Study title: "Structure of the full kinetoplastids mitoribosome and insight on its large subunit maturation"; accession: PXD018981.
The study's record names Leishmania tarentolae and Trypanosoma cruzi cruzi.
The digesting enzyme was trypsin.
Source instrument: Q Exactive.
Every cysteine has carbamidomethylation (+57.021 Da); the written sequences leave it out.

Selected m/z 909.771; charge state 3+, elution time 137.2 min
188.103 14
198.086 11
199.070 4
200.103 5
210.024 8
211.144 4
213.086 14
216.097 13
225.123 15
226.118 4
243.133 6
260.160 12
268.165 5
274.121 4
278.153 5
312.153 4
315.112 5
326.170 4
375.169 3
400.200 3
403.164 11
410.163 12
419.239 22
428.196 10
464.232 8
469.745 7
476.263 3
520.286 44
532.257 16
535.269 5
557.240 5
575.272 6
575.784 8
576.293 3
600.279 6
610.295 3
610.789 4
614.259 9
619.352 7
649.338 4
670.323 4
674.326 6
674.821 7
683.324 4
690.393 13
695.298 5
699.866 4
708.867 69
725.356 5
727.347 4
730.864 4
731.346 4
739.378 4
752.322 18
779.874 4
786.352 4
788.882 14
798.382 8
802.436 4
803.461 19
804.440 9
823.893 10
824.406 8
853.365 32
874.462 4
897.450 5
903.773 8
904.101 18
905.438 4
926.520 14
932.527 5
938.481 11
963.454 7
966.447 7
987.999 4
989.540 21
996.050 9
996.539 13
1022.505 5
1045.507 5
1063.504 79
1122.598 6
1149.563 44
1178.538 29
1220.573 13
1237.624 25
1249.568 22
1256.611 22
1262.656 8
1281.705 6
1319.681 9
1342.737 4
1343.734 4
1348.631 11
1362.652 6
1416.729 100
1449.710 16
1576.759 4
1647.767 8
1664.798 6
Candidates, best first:
1. QSPDPIDRAWAQLADPITGCAWMK (prob. 99%)
PTMs: only the fixed ones; Formula: C120H183N33O36S2; Intensity explained: 38%; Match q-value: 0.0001; Measured neutral mass: 2726.291 Da; Order taken from the database: Q1-S2, P3-I6, D7-Q12, M23-K24
Matched peaks: 188.103 [a2], 198.086 [b2-H2O], 199.070 [b2-NH3], 216.097 [b2], 278.153 [y2], 326.170 [internal DPI], 410.163 [b4-H2O], 464.232 [y3], 532.257 [y9(2+)], 535.269 [y4], 575.272 [b10-NH3(2+)], 600.279 [internal PITGCA], 610.295 [b11-H2O(2+)], 610.789 [b11-NH3(2+)], 674.326 [b12-H2O(2+)], 674.821 [b12-NH3(2+)], 683.324 [b12(2+)], 695.298 [y5], 730.864 [b13-H2O(2+)], 752.322 [y6], 823.893 [b15-H2O(2+)], 853.365 [y7], 903.773 [precursor-H2O(3+)], 904.101 [precursor-NH3(3+)], 963.454 [b9-NH3], 966.447 [y8], 1045.507 [y18(2+)], 1063.504 [y9], 1178.538 [y10], 1220.573 [b11-NH3], 1249.568 [y11], 1256.611 [y22(2+)], 1348.631 [b12-NH3], 1362.652 [y12], 1647.767 [b15-NH3], 1664.798 [b15]